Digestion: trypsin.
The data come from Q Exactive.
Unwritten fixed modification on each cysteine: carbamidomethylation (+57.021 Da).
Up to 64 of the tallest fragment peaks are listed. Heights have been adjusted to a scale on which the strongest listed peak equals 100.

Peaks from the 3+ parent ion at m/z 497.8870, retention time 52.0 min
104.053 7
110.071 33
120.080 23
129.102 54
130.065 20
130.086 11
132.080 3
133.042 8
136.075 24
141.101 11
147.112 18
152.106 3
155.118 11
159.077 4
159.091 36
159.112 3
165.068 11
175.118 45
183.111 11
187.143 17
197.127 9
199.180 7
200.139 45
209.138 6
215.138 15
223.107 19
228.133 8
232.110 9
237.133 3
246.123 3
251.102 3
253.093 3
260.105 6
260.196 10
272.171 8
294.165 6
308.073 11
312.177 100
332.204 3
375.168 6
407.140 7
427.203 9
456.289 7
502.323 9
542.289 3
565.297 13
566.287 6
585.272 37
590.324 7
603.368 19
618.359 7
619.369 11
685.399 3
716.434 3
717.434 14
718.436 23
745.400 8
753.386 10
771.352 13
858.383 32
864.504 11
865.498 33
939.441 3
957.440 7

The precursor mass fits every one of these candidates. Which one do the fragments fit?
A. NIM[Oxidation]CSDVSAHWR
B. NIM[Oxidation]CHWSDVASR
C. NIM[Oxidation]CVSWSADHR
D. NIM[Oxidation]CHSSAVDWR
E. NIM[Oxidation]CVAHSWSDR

Best fit: C
Count the b and y ions that match: 4 for A, 4 for B, 8 for C, 4 for D and 5 for E.

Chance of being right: 0.99
Peak annotations: imm. M 104.053, imm. H 110.071, imm. C(cam) 133.042, int. SA 159.077, imm. W 159.091, y1+ 175.118, a2+ 200.139, b2+ 228.133, int. CV-CO 232.110, int. DH 253.093, int. CV 260.105, y2-H2O+ 294.165, int. M[Oxidation]C 308.073, y2+ 312.177, b3+ 375.168, int. M[Oxidation]CV 407.140, y3+ 427.203, y5+ 585.272, y6+ 771.352, y7+ 858.383, y8-H2O+ 939.441